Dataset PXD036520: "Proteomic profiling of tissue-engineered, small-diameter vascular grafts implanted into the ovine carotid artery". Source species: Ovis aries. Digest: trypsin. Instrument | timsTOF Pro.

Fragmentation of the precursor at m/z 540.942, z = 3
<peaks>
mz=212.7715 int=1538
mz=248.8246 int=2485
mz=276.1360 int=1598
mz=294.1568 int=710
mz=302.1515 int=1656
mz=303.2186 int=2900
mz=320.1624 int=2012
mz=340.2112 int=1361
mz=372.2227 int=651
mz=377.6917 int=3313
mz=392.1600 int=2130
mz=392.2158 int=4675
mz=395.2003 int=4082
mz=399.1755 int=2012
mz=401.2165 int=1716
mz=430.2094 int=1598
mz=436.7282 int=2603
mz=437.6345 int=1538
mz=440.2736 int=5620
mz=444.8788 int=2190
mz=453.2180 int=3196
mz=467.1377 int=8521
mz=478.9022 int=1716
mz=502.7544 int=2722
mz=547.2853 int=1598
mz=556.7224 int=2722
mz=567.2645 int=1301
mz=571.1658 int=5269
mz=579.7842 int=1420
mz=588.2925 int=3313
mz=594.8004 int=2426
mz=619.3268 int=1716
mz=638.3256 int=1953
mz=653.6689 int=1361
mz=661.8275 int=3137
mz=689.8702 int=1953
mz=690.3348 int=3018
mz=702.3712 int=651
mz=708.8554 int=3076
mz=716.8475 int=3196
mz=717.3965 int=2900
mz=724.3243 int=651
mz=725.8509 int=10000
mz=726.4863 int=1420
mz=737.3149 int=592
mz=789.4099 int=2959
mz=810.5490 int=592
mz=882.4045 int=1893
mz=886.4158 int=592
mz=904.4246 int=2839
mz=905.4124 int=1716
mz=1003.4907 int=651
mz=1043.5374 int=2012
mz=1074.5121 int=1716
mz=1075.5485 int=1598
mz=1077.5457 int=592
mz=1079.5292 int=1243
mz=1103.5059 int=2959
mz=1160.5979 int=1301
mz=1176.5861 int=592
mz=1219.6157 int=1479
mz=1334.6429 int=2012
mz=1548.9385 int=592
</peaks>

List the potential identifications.
1. AVGAFTAVDSFDHKR 0.99

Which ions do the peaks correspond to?
y2+ at 303.2186, y3+ at 440.2736, y5+ at 702.3712, y6+ at 789.4099, y6++ at 395.2003, y7+ at 904.4246, y8+ at 1003.4907, y9+ at 1074.5121, y10++ at 588.2925, y11++ at 661.8275, y13++ at 725.8509, b6+ at 547.2853, b8+ at 717.3965, y7-H2O+ at 886.4158, y10-NH3++ at 579.7842, y13-H2O++ at 716.8475, int(GAF) at 276.1360, int(AFT-H2O) at 302.1515, int(AFT) at 320.1624

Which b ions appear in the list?
b6 and b8.

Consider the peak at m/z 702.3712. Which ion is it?
At m/z 702.3712 the ion is y5+, which denotes the last 5 residues (FDHKR), charge 1+.